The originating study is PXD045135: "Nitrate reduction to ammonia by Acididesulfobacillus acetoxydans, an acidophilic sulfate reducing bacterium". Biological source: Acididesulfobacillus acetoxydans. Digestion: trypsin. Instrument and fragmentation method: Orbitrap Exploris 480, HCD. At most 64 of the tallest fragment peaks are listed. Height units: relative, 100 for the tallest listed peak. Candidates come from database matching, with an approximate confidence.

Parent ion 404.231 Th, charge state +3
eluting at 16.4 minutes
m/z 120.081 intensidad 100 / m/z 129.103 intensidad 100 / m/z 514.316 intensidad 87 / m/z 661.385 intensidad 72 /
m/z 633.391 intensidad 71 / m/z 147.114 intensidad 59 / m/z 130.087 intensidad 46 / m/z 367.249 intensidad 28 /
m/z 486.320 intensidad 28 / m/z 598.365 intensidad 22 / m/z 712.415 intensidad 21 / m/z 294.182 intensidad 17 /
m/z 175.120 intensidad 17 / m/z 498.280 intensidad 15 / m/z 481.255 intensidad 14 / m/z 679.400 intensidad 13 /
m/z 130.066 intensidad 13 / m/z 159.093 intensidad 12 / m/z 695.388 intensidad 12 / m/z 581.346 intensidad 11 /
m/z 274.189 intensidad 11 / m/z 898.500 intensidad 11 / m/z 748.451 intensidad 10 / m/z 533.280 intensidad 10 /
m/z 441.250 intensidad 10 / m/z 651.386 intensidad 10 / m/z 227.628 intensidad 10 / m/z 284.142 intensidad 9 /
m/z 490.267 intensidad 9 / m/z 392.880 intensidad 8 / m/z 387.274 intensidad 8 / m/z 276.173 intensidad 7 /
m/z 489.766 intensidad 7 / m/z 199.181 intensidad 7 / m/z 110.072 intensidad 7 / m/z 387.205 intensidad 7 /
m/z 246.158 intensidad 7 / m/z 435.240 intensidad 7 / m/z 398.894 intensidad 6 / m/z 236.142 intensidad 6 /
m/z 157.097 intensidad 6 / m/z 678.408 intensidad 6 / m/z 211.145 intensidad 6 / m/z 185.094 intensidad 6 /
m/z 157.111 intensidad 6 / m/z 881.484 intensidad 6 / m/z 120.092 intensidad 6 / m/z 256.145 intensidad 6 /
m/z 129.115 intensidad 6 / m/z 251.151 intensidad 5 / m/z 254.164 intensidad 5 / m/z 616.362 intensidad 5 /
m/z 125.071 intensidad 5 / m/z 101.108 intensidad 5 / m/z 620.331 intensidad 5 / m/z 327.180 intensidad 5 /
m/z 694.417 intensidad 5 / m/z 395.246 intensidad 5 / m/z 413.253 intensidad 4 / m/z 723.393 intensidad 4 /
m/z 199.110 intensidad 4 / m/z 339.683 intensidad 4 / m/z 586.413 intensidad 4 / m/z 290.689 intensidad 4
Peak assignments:
175.120 → y(1)
274.189 → y(2)
387.274 → y(3)
598.365 → y(5)
712.415 → y(6)
898.500 → y(7)
498.280 → y(8)++
157.097 → b(3)++
157.111 → y(1)-H2O
581.346 → y(5)-NH3
695.388 → y(6)-NH3
489.766 → y(8)-NH3++
533.280 → y(9)-NH3++
199.110 → b(2)-NH3
481.255 → b(4)-H2O
101.108 → a(1)
129.115 → Imm-R
159.093 → Imm-W
490.267 → y(8)-NH3++ M+1
Putative peptide: KSPWNQT(-h2o)LVR
Match probability: 0.90
Mods: dehydration on T7
Formula: C55H87N17O14
Calculated mass: 1209.6618 Da
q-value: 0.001
Protein match: Periplasmic dipeptide transport protein (DEACI_3319, A0A8S0X6L4)
Position in protein: 322-331
Observed mass: 1209.671 Da
Residues the ladder does not order: K1-S2, Q6-T7